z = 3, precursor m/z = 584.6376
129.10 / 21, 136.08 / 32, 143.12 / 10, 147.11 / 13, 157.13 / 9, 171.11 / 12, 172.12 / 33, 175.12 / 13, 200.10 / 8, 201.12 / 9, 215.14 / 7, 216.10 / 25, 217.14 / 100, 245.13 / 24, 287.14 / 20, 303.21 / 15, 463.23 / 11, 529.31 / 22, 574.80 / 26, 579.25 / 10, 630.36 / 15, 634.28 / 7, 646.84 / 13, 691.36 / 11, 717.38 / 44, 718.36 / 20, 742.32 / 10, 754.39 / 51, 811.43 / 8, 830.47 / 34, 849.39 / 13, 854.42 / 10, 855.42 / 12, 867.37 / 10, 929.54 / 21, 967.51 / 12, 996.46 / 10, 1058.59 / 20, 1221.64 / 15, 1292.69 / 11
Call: MISQAYEVLSTPEKR
Match confidence: 99%
Molecular formula: C76H126N20O25S | Calculated monoisotopic mass: 1750.8924 Da | Mass error: -0.8 ppm | Intensity explained: 64% | Protein: Uncharacterized protein (NEZAVI_LOCUS12513, A0A9P0HL59) | Species: Nezara viridula
Fragment annotation:
129.10 / 21 = ?, 136.08 / 32 = Imm-Y, 143.12 / 10 = ?, 147.11 / 13 = ?, 157.13 / 9 = ?, 171.11 / 12 = ?, 172.12 / 33 = ?, 175.12 / 13 = y1, 200.10 / 8 = int QA, 201.12 / 9 = int IS, 215.14 / 7 = ?, 216.10 / 25 = int SQ, 217.14 / 100 = a2, 245.13 / 24 = b2, 287.14 / 20 = int SQA, 303.21 / 15 = y2, 463.23 / 11 = ?, 529.31 / 22 = y4, 574.80 / 26 = ?, 579.25 / 10 = ?, 630.36 / 15 = y5, 634.28 / 7 = ?, 646.84 / 13 = y11^2, 691.36 / 11 = ?, 717.38 / 44 = y6, 718.36 / 20 = ?, 742.32 / 10 = ?, 754.39 / 51 = y13^2, 811.43 / 8 = ?, 830.47 / 34 = y7, 849.39 / 13 = ?, 854.42 / 10 = ?, 855.42 / 12 = ?, 867.37 / 10 = ?, 929.54 / 21 = y8, 967.51 / 12 = ?, 996.46 / 10 = ?, 1058.59 / 20 = y9, 1221.64 / 15 = y10, 1292.69 / 11 = y11

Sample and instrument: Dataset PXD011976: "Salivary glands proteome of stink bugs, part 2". The sample derives from Nezara viridula. Recorded for this sample: material: salivary glands; sex and stage: mature female; extract: soluble protein extract, trypsin digest. Proteins were proteolysed with trypsin. These spectra were measured on Q Exactive Plus.